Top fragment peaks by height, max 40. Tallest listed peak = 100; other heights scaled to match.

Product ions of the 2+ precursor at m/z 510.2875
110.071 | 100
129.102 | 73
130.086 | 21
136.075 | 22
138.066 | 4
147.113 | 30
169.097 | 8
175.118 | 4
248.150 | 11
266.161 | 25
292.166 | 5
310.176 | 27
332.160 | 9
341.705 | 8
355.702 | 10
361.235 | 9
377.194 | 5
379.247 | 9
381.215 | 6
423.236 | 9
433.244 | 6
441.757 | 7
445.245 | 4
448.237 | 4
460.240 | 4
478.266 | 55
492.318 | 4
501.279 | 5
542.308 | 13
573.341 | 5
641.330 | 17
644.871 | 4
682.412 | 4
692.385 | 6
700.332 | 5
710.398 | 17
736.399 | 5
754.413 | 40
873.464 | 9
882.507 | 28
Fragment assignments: 110.071: Imm-H, 129.102: y1-H2O, 478.266: y4, 754.413: y6, 147.113: y1, 882.507: y7, 310.176: y2, 266.161: b2, 136.075: Imm-Y, 130.086: y1-NH3, 641.330: y5, 710.398: b6, 542.308: b4, 248.150: b2-H2O, 355.702: b6^2, 332.160: int(YPA), 379.247: b3, 873.464: b7, 361.235: b3-H2O, 169.097: int(PA), 441.757: y7^2, 433.244: y7-NH3^2, 692.385: b6-H2O, 381.215: y3, 292.166: y2-H2O, 501.279: precursor-H2O^2, 445.245: int(LYPA)
Peptide matches:
1) HKLYPAYK (high)
Mods: none
Elemental formula: C50H74N12O11
Calculated monoisotopic mass: 1018.5600 Da
Error: +0.4 ppm
Explained intensity: 90%
Bonds covered: 7 of 7
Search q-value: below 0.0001
Organism: Akkermansia muciniphila
Residues whose order the peaks leave open: none

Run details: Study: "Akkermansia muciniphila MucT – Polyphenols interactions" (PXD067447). The sample material stems from Akkermansia muciniphila ATCC BAA-835. Sample details: strain: MucT (ATCC BAA-835); material: cells; medium: basal medium; treatment: vehicle control; time: 21 h. Proteins were proteolysed with trypsin. Instrument = Orbitrap Exploris 480; fragmentation = HCD.